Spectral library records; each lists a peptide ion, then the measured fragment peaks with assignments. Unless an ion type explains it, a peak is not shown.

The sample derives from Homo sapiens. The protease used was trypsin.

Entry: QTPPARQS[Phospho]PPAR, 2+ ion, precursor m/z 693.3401
343.207(1.9) y3
440.262(27.5) y4
570.771(6.4) b10++
578.779(6.8) y10++
607.251(3.2) y5
629.309(6.7) y11++
644.348(47.4) p-H3PO4++
684.331(31.7) p-H2O++
684.829(100.0) p-NH3++
779.412(3.4) b7
848.438(9.8) b8-H3PO4
929.401(4.7) b8-NH3
1156.572(2.7) y10
Confidence in the match: 99%

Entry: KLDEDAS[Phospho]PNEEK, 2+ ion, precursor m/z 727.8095
340.184(4.8) b3-NH3
469.236(6.4) b4-NH3
601.290(5.6) b5
616.294(20.5) y5
663.761(3.7) y11++
678.817(100.0) p-H3PO4++
718.796(2.9) p-H2O++
719.297(3.8) p-NH3++
741.347(12.9) b7-H3PO4
783.293(5.4) y6
839.321(6.6) b7
854.332(10.5) y7
969.357(2.7) y8
1179.451(3.7) b10
1210.540(2.9) b11-H3PO4
1228.527(2.6) y11-H3PO4
1326.503(3.3) y11
Confidence in the match: 99%

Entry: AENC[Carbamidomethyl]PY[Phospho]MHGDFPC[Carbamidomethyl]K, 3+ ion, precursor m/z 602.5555
289.133(32.3) y2-H2O
307.141(15.2) y2
315.131(42.1) b3
404.190(23.0) y3
475.158(33.4) b4
497.848(31.3) y11+++
551.260(29.2) y4
617.733(23.9) y9++
666.248(100.0) y10++
746.267(96.8) y11++
794.777(27.0) y12-NH3++
803.298(22.6) y12++
821.776(29.4) b13-NH3++
858.800(30.7) y13-H2O++
859.281(14.2) y13-NH3++
860.369(22.8) y7
867.805(27.0) y13++
Confidence in the match: 99%

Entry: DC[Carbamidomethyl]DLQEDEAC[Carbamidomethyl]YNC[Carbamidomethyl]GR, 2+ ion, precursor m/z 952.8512
391.096(11.7) b3
392.175(2.5) y3
504.177(22.0) b4
506.212(19.0) y4
614.217(2.8) b5-H2O
632.239(14.6) b5
669.279(5.8) y5
743.269(3.3) b6-H2O
761.277(6.0) b6
829.310(33.6) y6
900.348(11.9) y7
943.858(8.3) p-H2O++
1005.336(3.3) b8
1059.350(2.7) b9-NH3
1076.382(2.9) b9
1077.391(3.6) b9 isotope
1144.412(6.5) y9
1273.457(12.7) y10
1401.510(3.0) y11
1904.688(100.0) p
Confidence in the match: 99%

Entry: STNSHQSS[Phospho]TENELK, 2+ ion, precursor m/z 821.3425
260.198(3.4) y2
509.209(3.9) b5-H2O
527.218(7.2) b5
632.327(4.6) y5
655.286(18.4) b6
733.381(3.1) y6
742.309(2.8) b7
772.355(100.0) p-H3PO4++
812.334(8.5) p-H2O++
889.421(5.3) y8-H3PO4
900.372(4.7) y7
987.402(3.2) y8
1017.495(3.0) y9-H3PO4
1098.438(3.7) y9-NH3
1252.525(3.2) y10
Confidence in the match: 90%
Not ruled out: STNSHQSST[Phospho]ENELK, 10%